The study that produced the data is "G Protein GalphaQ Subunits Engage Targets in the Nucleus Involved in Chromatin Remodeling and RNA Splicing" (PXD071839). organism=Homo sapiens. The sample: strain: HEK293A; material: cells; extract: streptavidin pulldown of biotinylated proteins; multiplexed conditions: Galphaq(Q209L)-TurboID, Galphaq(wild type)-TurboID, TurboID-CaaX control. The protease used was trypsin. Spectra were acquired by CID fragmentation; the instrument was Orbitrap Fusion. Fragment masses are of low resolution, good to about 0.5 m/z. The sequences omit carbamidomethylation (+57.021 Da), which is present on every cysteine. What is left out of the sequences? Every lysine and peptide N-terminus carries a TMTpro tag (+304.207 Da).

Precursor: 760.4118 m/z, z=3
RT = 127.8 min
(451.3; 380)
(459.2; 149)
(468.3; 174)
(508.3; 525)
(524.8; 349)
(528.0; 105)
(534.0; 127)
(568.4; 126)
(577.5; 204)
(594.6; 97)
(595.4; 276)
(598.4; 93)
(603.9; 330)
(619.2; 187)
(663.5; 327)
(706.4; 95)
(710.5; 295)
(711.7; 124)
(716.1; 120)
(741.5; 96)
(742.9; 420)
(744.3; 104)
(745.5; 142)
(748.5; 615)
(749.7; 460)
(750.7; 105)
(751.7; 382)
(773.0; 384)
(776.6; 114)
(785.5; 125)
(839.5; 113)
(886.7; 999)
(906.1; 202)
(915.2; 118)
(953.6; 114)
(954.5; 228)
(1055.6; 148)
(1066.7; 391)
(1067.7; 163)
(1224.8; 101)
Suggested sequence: GLYLTTISATDEDSGK (secure)
Modifications: only the fixed ones; Molecular formula: C87[13C]14H165N19[15N]4O35; Calculated monoisotopic mass: 2278.2190 Da; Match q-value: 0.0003; Protein match: Protocadherin-9 (PCDH9, Q9HC56); Protein's organism: Homo sapiens
Assignments:
mz,ion
451.3,y1
508.3,y2
534.0,b7²⁺
568.4,b8-H2O²⁺
577.5,b8²⁺ or y3-H2O
595.4,y3
598.4,y9-H2O²⁺
603.9,b9-H2O²⁺
663.5,b10²⁺
710.5,y4
776.6,b12-H2O²⁺
785.5,b12²⁺
839.5,y5
886.7,b14²⁺
906.1,b15-H2O²⁺
915.2,b15²⁺
953.6,b6
954.5,y6
1055.6,y7
1066.7,b7
1067.7,b7+i
1224.8,b9